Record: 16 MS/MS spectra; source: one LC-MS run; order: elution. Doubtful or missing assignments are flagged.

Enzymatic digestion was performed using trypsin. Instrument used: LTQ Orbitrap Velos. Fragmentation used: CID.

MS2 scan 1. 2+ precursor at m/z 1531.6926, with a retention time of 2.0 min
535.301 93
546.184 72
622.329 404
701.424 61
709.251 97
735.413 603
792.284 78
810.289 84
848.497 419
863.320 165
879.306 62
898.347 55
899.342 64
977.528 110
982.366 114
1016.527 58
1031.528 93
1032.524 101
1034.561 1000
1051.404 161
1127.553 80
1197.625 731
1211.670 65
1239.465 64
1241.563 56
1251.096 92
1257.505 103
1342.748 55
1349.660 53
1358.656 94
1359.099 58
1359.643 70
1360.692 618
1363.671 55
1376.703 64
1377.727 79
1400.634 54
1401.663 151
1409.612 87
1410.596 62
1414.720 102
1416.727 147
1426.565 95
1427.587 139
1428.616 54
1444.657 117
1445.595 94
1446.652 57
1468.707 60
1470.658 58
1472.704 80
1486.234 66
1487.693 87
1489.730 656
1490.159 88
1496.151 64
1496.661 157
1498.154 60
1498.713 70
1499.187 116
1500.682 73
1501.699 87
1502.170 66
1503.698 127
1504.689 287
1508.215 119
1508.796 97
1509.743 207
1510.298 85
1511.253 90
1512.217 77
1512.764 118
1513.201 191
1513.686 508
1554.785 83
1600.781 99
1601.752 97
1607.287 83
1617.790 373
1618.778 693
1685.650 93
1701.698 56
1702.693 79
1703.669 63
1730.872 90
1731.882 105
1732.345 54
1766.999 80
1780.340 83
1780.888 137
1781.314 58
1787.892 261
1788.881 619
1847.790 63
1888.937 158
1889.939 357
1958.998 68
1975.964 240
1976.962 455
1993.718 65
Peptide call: no peptide assigned

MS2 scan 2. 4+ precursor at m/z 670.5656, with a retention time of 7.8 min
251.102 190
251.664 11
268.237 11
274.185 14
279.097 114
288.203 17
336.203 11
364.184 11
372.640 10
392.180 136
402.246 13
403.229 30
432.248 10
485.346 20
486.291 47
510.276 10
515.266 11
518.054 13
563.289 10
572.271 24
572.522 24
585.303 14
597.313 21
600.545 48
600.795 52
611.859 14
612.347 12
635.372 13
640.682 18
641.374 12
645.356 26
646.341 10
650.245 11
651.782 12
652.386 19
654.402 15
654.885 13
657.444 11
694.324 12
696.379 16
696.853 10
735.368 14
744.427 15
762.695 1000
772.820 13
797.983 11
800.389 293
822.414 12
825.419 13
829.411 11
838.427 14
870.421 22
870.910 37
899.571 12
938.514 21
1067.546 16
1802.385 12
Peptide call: unidentified

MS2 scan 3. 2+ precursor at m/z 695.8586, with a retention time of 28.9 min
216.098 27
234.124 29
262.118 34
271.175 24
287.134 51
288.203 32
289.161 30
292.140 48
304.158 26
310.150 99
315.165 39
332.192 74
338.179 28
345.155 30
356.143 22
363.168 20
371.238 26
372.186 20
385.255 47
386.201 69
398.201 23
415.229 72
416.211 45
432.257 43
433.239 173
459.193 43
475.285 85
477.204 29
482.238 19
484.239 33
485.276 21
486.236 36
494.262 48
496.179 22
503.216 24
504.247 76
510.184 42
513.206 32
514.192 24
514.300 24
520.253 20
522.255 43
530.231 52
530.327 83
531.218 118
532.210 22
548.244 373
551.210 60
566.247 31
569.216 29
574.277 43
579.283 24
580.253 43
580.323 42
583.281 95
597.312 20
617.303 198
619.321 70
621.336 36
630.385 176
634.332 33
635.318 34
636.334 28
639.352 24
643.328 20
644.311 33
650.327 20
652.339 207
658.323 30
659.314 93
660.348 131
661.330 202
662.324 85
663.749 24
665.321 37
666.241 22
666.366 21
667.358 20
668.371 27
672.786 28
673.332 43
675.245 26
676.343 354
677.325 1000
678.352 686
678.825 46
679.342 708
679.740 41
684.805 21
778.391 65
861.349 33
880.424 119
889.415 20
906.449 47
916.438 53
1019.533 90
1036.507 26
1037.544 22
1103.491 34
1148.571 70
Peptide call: NKELQTSDGTAVK
Est. probability: 35%
What each peak is:
b3: 372.186
y5: 475.285
y8: 778.391
y9-NH3: 889.415
y9: 906.449
b8: 916.438
y10: 1019.533
y11: 1148.571

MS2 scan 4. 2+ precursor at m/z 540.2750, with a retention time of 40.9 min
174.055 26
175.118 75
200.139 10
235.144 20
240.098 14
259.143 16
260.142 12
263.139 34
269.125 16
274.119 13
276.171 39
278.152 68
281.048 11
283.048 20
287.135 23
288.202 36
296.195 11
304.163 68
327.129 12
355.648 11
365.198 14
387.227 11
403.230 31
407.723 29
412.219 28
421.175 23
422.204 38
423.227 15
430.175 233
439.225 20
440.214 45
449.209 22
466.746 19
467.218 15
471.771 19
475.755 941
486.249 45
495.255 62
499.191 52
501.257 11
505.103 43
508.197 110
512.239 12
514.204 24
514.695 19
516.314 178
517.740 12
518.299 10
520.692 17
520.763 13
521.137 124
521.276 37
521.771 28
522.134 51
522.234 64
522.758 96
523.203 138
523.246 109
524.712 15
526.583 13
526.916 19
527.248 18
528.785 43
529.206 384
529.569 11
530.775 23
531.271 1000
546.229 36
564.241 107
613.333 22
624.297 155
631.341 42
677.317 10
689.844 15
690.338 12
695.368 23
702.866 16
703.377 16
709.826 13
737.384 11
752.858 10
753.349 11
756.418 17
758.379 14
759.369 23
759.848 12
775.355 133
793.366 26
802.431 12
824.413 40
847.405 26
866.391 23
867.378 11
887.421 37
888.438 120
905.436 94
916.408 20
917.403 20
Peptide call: EYRDLVER
Est. probability: 90%
What each peak is:
y1: 175.118
y2-NH3: 287.135
y2: 304.163
y3: 403.230
b3: 449.209
y7-H2O^2: 466.746
y7^2: 475.755
y4: 516.314
prec-H2O^2: 531.271
b4-H2O: 546.229
b4: 564.241
y5-H2O: 613.333
y5: 631.341
b6-H2O: 758.379
b6-NH3: 759.369
b7-H2O: 887.421
b7: 905.436

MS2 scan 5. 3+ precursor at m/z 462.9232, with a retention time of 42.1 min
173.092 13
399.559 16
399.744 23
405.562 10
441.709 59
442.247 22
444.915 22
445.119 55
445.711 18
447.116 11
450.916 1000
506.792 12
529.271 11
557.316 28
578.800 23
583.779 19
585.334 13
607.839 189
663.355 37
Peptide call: ATTTVDGERIPVK
Est. probability: 90%
What each peak is:
b2: 173.092
y7^2: 399.744
y11^3: 405.562
y9^2: 506.792
y10^2: 557.316
y11^2: 607.839

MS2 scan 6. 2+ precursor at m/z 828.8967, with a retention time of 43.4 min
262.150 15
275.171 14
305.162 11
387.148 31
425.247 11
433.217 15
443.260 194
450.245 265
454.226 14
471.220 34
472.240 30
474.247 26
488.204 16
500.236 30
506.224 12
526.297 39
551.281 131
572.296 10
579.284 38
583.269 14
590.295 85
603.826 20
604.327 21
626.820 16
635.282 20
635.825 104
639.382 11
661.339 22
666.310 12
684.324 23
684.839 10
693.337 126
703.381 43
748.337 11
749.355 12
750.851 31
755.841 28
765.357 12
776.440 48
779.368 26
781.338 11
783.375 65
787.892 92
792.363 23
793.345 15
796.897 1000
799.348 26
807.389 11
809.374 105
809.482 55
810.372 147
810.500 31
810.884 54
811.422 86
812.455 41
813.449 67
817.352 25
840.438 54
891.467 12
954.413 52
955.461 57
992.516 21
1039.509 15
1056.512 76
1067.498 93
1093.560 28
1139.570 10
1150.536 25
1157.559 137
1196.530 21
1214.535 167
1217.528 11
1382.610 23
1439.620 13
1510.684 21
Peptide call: none found

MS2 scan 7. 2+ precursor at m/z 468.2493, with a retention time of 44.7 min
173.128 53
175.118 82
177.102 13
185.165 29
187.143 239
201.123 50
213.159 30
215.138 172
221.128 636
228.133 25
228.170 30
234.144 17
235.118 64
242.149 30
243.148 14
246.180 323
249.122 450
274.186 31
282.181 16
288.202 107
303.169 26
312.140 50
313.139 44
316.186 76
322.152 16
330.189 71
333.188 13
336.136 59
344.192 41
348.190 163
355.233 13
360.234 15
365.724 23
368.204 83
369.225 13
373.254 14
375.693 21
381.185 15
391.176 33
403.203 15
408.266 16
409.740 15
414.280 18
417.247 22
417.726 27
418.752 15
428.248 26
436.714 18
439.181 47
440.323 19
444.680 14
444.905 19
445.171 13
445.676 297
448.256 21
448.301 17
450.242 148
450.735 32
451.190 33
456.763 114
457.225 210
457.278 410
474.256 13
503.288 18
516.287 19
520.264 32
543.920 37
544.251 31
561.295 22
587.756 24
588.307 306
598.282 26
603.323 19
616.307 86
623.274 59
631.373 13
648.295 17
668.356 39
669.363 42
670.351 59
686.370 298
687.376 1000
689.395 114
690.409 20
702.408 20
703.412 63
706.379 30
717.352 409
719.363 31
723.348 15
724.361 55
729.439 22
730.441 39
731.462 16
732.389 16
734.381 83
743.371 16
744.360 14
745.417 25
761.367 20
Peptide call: TFVNGEIR
Est. probability: 70%
What each peak is:
y1: 175.118
a2: 221.128
b2: 249.122
y2: 288.202
y6^2: 344.192
b3: 348.190
y3: 417.247
y7^2: 417.726
y5: 588.307
b6: 648.295
y6-H2O: 669.363
y6-NH3: 670.351
y6: 687.376
b7-H2O: 743.371
b7-NH3: 744.360

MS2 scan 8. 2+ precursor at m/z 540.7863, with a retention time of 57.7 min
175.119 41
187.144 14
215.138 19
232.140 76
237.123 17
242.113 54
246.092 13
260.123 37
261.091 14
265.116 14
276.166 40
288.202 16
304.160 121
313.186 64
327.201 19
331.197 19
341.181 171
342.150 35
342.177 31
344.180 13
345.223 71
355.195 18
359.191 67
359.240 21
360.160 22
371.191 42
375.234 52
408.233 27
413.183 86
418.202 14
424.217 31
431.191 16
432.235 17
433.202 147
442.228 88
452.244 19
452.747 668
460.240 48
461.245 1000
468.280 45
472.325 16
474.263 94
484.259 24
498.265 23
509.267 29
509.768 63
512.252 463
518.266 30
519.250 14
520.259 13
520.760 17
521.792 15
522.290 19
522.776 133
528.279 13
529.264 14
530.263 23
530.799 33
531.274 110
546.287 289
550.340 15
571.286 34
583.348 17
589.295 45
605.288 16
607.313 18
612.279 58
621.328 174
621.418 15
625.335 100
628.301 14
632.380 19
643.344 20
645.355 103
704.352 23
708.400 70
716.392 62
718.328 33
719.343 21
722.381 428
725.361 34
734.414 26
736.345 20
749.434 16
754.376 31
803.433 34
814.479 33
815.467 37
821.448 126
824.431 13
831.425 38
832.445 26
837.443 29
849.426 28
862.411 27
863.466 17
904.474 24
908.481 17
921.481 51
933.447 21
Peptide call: TGTVTFEIGR
Est. probability: 98%
What each peak is:
y1: 175.119
y2: 232.140
b3-H2O: 242.113
b3: 260.123
a4: 331.197
b4-H2O: 341.181
y3: 345.223
b4: 359.191
b5-H2O: 442.228
y8-H2O^2: 452.747
b5: 460.240
y4: 474.263
b6-H2O: 589.295
b6: 607.313
y5: 621.328
b7-H2O: 718.328
y6: 722.381
b7: 736.345
y7-H2O: 803.433
y7: 821.448
b8-H2O: 831.425
b8: 849.426
y8-H2O: 904.474

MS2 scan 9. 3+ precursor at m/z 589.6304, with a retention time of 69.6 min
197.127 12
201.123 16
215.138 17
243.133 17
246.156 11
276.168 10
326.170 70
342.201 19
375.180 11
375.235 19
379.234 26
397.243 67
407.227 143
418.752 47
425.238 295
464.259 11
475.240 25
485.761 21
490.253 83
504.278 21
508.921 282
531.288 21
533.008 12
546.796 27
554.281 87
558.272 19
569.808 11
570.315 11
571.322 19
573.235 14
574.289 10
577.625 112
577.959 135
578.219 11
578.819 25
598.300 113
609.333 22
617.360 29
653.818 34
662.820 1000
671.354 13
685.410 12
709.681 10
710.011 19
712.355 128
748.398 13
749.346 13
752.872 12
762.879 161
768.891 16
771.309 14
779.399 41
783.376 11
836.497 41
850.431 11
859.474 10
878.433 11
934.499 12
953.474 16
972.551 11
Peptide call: EITVECLPAAMPDHLK
Est. probability: 90%
What each peak is:
internal TV: 201.123
a2: 215.138
b2: 243.133
b3-H2O: 326.170
b4-H2O: 425.238
y13^3: 475.240
y9^2: 490.253
y14^3: 508.921
y10^2: 546.796
b5-H2O: 554.281
y11^2: 598.300
y5: 609.333
y12-H2O^2: 653.818
y12^2: 662.820
y13^2: 712.355
y14^2: 762.879

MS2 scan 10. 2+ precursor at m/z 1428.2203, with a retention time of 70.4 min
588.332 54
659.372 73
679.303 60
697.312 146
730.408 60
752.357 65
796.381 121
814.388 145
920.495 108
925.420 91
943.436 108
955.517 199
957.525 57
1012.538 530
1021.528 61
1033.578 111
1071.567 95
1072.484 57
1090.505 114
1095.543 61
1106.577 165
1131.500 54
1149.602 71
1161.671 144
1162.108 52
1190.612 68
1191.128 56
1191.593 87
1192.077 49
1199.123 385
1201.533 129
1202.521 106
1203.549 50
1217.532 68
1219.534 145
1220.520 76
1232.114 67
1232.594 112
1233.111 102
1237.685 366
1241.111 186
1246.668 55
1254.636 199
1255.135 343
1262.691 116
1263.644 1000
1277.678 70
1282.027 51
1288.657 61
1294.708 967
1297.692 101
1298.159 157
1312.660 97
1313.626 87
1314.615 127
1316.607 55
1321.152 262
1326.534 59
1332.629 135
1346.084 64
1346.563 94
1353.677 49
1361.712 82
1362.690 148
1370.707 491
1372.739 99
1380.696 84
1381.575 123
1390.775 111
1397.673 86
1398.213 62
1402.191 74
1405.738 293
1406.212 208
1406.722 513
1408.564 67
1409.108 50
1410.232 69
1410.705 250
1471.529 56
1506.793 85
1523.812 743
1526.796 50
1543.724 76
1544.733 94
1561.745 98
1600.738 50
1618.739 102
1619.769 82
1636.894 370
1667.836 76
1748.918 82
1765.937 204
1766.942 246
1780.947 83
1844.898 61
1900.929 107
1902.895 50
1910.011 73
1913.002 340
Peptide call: unknown

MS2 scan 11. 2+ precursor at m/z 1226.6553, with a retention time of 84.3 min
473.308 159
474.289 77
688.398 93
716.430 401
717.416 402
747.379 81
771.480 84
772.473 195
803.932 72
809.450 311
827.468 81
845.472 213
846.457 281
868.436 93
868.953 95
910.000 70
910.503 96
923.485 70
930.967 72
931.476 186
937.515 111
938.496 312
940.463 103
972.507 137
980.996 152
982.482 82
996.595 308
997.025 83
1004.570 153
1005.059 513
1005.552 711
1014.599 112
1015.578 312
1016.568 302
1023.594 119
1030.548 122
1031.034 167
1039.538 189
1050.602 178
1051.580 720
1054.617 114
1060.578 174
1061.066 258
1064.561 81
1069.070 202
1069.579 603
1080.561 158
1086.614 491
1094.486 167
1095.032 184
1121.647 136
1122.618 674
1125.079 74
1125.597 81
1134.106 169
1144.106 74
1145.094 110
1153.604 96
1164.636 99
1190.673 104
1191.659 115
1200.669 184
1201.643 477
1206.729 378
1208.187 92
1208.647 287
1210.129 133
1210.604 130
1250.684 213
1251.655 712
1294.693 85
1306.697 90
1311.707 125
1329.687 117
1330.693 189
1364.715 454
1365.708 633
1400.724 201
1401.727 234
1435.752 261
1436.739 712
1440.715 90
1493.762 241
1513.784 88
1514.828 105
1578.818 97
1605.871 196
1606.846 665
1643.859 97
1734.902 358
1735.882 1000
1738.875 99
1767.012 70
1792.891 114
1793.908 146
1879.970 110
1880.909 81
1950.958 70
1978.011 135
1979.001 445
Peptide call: unknown

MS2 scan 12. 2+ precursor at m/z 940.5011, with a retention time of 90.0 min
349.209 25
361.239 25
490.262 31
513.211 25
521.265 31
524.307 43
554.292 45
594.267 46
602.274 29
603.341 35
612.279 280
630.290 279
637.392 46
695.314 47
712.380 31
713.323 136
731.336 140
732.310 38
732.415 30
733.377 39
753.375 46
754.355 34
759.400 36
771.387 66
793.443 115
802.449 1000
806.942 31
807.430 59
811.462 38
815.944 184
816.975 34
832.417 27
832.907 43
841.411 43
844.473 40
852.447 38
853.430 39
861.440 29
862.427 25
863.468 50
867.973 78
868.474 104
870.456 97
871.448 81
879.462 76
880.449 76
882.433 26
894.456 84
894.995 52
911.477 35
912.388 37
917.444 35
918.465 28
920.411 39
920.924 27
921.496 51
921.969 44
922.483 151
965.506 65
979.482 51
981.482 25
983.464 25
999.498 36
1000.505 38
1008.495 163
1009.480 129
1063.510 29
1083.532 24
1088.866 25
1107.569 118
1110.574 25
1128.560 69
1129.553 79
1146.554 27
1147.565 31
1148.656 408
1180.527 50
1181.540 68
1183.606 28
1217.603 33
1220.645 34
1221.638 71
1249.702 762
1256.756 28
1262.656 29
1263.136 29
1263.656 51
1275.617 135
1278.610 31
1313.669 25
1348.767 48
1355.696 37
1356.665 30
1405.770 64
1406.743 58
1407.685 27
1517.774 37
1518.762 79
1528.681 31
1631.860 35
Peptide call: no peptide assigned

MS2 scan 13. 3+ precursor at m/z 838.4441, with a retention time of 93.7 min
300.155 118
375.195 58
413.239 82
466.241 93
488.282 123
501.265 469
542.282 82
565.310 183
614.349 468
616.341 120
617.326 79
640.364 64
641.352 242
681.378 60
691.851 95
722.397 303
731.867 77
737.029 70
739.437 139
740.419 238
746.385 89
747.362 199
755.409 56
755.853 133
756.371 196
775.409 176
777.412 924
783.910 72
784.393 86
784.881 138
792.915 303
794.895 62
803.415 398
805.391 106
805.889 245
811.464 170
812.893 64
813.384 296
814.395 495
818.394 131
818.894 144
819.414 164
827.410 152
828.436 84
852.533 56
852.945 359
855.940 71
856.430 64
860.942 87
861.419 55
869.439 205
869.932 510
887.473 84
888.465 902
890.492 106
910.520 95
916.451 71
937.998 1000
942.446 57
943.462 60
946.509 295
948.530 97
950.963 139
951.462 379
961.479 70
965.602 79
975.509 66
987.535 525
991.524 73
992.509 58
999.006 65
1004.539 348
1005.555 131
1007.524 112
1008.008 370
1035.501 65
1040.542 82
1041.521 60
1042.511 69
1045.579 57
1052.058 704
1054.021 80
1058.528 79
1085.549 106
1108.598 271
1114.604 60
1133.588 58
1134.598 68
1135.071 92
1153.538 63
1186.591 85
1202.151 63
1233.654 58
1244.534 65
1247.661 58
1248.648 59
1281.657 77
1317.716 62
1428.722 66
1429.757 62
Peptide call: IVAADAVVILDDDASVNPAVVYGAR
Est. probability: 90%
What each peak is:
y4: 466.241
y5: 565.310
b7: 640.364
b8: 739.437
y9: 946.509
b10: 965.602
y10: 1045.579
y11-H2O: 1114.604

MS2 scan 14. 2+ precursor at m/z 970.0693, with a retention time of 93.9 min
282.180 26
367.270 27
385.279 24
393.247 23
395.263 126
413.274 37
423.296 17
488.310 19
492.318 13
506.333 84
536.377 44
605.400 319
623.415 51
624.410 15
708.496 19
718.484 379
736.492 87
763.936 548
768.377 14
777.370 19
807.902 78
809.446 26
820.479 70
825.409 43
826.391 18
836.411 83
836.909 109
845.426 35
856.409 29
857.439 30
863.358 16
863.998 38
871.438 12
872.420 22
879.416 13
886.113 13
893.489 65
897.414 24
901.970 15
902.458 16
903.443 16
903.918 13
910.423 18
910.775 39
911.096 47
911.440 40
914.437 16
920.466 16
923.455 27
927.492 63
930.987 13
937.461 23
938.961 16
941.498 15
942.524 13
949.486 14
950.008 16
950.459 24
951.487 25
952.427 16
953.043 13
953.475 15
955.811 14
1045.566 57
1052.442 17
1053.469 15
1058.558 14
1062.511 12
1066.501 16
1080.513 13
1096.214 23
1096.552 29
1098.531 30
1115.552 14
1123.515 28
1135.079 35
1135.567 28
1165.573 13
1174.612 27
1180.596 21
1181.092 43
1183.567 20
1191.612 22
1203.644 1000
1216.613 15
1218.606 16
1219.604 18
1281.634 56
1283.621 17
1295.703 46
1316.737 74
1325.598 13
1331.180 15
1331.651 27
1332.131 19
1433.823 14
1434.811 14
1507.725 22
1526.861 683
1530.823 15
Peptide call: VLSIPLLPESSTTLLVEK
Est. probability: 90%
What each peak is:
b3-H2O: 282.180
a4: 385.279
b4-H2O: 395.263
b4: 413.274
y4: 488.310
b5-H2O: 492.318
b6-H2O: 605.400
b6: 623.415
a7: 708.496
b7-H2O: 718.484
b7: 736.492
y14^2: 763.936
y15^2: 820.479
y16^2: 863.998
y11: 1203.644
y12: 1316.737
b14-H2O: 1433.823
y14: 1526.861

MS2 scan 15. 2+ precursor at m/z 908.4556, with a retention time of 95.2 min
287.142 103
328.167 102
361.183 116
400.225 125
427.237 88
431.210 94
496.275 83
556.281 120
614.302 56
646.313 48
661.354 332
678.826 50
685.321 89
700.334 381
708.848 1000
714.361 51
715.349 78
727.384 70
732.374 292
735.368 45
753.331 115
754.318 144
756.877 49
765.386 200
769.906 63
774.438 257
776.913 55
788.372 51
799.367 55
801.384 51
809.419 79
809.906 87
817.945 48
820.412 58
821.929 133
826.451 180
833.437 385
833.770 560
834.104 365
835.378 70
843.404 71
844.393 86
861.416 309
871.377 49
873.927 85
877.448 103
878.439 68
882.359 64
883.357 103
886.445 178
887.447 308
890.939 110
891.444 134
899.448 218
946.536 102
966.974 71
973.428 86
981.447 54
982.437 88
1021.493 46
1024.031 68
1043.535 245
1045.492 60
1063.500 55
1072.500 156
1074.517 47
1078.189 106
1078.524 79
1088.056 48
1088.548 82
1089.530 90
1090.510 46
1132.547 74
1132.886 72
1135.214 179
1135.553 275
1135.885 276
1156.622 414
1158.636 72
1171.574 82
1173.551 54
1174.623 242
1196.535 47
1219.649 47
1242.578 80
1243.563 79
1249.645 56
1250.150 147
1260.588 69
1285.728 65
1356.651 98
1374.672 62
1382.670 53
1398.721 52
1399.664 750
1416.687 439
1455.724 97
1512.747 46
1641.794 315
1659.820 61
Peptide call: not identified

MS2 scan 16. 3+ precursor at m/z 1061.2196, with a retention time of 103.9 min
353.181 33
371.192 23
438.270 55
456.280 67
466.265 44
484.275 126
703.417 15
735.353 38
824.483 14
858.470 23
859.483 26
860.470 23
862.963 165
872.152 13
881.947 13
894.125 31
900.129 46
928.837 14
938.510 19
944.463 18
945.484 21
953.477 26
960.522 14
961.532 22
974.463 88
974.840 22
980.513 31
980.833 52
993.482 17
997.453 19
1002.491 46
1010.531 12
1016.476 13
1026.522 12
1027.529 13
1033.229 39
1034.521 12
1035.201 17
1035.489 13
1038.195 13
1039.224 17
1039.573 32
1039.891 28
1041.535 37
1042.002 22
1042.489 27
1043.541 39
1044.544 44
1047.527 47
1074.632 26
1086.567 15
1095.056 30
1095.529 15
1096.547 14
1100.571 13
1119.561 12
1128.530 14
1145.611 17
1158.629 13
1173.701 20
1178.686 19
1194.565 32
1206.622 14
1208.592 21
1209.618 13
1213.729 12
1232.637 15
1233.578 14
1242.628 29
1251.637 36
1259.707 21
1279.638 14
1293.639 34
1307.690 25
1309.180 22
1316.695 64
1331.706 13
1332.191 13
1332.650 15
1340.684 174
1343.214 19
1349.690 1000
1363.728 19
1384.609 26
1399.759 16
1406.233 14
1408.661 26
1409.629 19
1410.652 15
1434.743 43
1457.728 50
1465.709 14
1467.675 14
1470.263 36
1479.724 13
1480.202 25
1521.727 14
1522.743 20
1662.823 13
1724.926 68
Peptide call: unassigned